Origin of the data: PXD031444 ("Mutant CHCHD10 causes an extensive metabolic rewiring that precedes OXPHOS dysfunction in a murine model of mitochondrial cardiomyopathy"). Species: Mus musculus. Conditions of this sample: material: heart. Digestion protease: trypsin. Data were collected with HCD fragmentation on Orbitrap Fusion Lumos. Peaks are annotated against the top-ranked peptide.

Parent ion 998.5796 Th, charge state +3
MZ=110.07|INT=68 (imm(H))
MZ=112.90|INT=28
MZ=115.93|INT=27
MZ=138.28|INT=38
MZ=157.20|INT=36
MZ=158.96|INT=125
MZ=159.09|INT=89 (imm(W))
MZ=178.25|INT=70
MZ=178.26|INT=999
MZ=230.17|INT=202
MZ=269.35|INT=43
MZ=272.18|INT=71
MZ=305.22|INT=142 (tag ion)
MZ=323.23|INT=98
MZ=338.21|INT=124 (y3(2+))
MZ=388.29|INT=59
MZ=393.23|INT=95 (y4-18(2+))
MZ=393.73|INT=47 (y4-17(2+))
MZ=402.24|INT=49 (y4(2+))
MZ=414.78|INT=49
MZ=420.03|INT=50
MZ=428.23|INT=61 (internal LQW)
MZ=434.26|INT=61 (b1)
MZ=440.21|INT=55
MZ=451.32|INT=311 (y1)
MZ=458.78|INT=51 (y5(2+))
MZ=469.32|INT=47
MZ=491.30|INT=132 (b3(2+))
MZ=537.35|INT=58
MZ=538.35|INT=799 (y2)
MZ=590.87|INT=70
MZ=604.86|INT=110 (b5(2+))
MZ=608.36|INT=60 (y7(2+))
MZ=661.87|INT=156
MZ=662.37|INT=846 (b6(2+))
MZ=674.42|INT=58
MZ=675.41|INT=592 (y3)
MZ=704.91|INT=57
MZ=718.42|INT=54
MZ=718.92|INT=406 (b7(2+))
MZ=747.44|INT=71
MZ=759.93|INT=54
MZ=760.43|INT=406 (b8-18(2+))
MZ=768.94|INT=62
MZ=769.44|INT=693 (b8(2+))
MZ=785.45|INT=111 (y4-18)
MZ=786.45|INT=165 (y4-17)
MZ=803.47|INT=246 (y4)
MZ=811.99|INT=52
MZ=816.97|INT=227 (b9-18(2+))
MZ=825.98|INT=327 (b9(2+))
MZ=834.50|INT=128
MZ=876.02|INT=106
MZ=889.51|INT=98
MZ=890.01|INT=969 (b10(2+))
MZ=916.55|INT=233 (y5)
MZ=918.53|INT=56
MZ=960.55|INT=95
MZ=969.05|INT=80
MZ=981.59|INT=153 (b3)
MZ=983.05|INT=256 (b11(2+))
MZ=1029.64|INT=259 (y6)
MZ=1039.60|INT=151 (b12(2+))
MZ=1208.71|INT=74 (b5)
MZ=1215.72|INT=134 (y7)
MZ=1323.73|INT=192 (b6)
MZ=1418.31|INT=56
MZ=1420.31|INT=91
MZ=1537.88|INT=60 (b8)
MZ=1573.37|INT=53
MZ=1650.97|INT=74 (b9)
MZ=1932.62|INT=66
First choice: (+304.21)-EK(+304.21)DNIDITLQWLIQHSK(+304.21) - 0.99
Chemical formula: C117[13C]21H224N28[15N]6O38; Monoisotopic mass: 2992.7167 Da; Mass error: +0.1 ppm; Residues whose order the peaks leave open: K2-D3, N4-I5